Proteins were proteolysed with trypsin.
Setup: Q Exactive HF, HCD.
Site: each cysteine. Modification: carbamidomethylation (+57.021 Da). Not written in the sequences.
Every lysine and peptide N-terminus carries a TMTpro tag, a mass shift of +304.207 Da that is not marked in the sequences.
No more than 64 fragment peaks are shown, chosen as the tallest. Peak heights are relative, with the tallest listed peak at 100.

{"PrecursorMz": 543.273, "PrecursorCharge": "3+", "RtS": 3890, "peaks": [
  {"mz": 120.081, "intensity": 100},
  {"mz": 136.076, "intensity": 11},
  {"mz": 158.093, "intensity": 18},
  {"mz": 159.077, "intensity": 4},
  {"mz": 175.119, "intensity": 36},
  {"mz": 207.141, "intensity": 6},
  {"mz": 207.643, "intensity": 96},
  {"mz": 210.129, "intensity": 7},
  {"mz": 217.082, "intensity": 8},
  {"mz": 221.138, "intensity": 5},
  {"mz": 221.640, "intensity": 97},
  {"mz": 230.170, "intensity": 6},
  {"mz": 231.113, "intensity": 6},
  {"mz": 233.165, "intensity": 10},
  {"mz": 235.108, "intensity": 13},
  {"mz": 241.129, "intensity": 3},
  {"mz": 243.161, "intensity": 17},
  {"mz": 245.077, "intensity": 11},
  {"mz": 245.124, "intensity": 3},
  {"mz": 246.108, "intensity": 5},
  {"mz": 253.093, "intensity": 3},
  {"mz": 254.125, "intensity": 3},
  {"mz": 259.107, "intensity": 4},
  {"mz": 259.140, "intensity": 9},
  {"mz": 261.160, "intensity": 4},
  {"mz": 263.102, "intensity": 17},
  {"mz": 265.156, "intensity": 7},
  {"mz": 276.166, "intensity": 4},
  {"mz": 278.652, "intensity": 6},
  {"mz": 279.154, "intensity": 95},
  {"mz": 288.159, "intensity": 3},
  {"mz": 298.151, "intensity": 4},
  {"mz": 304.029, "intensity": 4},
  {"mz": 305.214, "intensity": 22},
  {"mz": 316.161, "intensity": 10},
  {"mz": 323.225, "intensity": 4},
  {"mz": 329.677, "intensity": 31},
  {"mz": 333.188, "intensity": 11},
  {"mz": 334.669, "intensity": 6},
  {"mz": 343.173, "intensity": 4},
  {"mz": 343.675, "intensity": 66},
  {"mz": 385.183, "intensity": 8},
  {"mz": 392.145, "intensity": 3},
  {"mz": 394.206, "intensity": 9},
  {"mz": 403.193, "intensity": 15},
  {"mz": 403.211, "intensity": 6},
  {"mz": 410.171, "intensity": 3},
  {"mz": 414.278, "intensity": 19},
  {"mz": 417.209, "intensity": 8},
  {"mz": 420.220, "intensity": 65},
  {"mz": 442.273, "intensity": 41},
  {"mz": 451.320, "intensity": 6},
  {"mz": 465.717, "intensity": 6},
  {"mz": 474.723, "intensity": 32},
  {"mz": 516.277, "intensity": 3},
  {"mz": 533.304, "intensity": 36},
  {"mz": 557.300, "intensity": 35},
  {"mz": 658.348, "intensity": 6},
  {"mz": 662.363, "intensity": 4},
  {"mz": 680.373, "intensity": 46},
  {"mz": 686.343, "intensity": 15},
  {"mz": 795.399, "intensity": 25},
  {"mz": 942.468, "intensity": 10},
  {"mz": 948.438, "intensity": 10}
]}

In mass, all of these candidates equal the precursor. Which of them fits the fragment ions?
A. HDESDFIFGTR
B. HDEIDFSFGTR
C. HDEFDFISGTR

Which one? C, HDEFDFISGTR.

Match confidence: secure, 99%
Explained peaks: 120.081 -> imm(F) | 158.093 -> y1-NH3+ | 159.077 -> internal GT | 175.119 -> y1+ | 217.082 -> internal DE-CO | 221.640 -> b1++ | 233.165 -> internal FI-CO | 235.108 -> internal FD-CO | 245.077 -> internal DE | 246.108 -> internal SGT | 259.140 -> y2-NH3+ | 261.160 -> internal FI | 263.102 -> internal FD | 276.166 -> y2+ | 279.154 -> b2++ | 305.214 -> cleaved tag | 316.161 -> y3-NH3+ | 333.188 -> y3+ | 334.669 -> b3-H2O++ | 343.675 -> b3++ | 392.145 -> internal DEF | 403.193 -> y4-NH3+ | 410.171 -> internal FDF | 414.278 -> a1+ | 417.209 -> b4++ | 420.220 -> y4+ | 442.273 -> b1+ | 465.717 -> b5-H2O++ | 474.723 -> b5++ | 516.277 -> y5-NH3+ | 533.304 -> y5+ | 557.300 -> b2+ | 658.348 -> a3+ | 662.363 -> y6-H2O+ | 680.373 -> y6+ | 686.343 -> b3+ | 795.399 -> y7+ | 942.468 -> y8+ | 948.438 -> b5+